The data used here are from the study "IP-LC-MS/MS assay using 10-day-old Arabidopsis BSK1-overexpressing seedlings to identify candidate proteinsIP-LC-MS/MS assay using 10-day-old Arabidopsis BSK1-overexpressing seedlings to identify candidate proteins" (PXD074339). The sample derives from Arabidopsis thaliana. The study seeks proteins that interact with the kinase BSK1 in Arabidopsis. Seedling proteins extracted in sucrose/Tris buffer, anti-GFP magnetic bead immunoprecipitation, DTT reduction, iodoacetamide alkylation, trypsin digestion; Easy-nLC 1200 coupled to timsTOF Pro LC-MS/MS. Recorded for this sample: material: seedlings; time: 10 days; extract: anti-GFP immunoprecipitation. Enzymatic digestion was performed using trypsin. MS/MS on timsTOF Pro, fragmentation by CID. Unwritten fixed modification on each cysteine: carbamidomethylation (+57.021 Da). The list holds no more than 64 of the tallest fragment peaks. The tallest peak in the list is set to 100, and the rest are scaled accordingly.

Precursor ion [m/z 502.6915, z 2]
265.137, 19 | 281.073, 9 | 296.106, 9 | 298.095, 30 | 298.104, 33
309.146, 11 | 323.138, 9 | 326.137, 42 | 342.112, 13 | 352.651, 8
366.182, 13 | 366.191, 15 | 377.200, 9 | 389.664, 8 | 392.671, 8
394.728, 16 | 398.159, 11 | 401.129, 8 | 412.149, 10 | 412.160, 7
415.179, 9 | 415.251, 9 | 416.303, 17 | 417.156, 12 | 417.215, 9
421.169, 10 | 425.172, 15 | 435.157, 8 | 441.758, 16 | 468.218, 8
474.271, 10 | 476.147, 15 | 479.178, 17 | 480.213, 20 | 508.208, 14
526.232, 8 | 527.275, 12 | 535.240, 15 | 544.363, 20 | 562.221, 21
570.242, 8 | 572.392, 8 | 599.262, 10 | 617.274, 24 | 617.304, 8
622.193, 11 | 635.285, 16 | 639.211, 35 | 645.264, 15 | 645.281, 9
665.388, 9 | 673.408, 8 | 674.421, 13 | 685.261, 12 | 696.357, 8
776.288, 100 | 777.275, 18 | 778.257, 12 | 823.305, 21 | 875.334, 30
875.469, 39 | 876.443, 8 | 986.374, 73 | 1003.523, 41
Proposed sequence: EVHCHCY (moderate)
Precursor neutral mass: 1003.368 Da
Ions assigned: 323.138 = b5-H2O++, 342.112 = y2, 366.182 = b3, 412.149 = b6++, 479.178 = y3, 508.208 = b4-H2O, 639.211 = y4, 645.264 = b5-H2O, 823.305 = b6, 875.334 = y6